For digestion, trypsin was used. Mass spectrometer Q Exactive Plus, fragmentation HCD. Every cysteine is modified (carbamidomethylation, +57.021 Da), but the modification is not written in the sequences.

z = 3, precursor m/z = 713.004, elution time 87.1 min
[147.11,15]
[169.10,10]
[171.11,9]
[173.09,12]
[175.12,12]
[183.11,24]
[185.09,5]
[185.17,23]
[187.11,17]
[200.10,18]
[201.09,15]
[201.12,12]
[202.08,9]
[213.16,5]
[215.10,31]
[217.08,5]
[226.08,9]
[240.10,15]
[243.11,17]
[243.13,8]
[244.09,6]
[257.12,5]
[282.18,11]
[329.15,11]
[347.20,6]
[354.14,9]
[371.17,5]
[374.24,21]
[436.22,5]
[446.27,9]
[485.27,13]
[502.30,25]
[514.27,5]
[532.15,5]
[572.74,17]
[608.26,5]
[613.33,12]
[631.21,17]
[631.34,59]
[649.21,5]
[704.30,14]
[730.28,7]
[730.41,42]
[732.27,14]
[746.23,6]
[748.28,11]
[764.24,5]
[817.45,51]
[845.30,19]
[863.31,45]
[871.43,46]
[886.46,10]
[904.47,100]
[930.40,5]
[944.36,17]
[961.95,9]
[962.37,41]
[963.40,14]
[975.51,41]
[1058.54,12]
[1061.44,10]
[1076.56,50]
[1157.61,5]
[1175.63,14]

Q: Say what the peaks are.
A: 147.11 is y1 +K, 374.24 is y3 +NL, 502.30 is y4 +Q, 631.34 is y5 +E, 730.41 is y6 +V, 817.45 is y7 +S, 904.47 is y8 +S, 975.51 is y9 +A, 1076.56 is y10 +T, 1175.63 is y11 +V, 961.95 is y18^2, 215.10 is b2 +VD, 631.21 is b6, 732.27 is b7 +T, 863.31 is b8 +M, 962.37 is b9 +V, 1061.44 is b10 +V, 485.27 is y4-NH3, 613.33 is y5-H2O, 886.46 is y8-H2O, 1058.54 is y10-H2O, 1157.61 is y11-H2O, 845.30 is b8-H2O, 944.36 is b9-H2O, 187.11 is a2, 173.09 is int(TA), 183.11 is int(VT-H2O), 201.12 is int(VT), 243.11 is int(QN)

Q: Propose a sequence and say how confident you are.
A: VDDDGETMVVTASSVEQNLK
Reliability: near certain, 99%

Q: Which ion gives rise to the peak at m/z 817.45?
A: m/z 817.45 is due to y7, that is, the last 7 residues (SVEQNLK), charge 1+.

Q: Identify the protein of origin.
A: Colicin I receptor (cirA, P17315), residues 26 to 45.

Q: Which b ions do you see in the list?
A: b2, b6, b7, b8, b9 and b10.